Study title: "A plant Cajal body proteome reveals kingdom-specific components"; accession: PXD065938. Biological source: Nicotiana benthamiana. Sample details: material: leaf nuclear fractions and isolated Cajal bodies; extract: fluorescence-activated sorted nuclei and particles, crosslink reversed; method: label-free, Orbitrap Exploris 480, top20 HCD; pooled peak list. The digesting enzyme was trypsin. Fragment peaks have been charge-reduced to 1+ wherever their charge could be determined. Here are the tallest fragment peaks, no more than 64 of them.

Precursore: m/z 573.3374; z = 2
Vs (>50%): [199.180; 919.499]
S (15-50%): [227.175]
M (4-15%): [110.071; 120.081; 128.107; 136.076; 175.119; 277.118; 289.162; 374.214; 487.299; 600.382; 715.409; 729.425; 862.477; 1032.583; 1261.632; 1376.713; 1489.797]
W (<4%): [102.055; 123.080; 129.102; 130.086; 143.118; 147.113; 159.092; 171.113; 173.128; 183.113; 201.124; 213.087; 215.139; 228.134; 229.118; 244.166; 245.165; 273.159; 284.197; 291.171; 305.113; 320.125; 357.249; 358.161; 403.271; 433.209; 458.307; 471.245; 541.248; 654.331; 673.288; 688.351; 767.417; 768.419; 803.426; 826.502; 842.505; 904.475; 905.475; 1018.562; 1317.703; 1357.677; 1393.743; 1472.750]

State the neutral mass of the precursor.
1144.660 Da; that is (m/z − 1.00728) times 2.

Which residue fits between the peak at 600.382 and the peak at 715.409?
The residue matching the gap of 115.027 is aspartate (D), residue mass 115.027.

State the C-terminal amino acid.
Arginine, R.

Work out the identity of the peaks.
175.119 y1
374.214 y3
487.299 y4
600.382 y5
715.409 y6
862.477 y7
919.499 y8
1032.583 y9
227.175 b2
284.197 b3
199.180 a2
143.118 int(IG-CO)
171.113 int(IG)
201.124 int(DL-CO)
229.118 int(DL)
320.125 int(GFD)
433.209 int(IGFD)
120.081 immonium F

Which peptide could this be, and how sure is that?
1. IIGFDLLAQR, probability 99%